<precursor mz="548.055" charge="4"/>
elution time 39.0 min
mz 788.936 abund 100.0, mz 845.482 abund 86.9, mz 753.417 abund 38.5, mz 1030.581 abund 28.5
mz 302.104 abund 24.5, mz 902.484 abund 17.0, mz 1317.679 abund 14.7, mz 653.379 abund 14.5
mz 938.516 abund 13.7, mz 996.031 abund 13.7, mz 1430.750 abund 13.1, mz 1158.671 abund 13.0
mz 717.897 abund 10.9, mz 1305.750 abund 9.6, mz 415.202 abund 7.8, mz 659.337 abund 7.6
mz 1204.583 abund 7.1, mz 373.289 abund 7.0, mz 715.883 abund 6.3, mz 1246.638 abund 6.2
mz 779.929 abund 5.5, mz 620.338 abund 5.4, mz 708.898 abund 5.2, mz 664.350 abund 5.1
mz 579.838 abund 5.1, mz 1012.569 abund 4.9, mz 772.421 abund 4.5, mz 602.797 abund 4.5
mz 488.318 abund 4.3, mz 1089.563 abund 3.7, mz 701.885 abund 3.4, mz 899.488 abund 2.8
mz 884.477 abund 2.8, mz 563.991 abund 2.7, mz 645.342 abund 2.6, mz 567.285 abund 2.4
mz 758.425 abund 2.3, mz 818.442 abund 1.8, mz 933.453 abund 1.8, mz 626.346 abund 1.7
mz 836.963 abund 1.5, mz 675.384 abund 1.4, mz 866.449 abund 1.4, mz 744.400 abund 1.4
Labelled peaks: int(DWL) = 415.202 | y15+++ = 563.991 | y10++ = 579.838 | y11++ = 653.379 | y17+++ = 664.350 | b12++ = 701.885 | y12-H2O++ = 708.898 | y12++ = 717.897 | y13-H2O++ = 744.400 | y13++ = 753.417 | y14-H2O++ = 779.929 | y14++ = 788.936 | y15-NH3++ = 836.963 | y15++ = 845.482 | b8-H2O = 866.449 | y8-H2O = 884.477 | y8 = 902.484 | y16++ = 938.516 | y17++ = 996.031 | y9-H2O = 1012.569 | y9 = 1030.581 | y10 = 1158.671 | y11 = 1305.750
Match: VVDWLAAEFKKDEGIDLLK (confidence 99%)
Calculated monoisotopic mass: 2188.1780 Da
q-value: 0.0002

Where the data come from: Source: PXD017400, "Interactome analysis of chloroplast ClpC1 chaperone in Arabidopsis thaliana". In terms of species, the sample is from Arabidopsis thaliana. The sample: material: rosette leaf, StrepTactin affinity eluate. Digestion was done with trypsin. The experiment used Q Exactive as its mass spectrometer.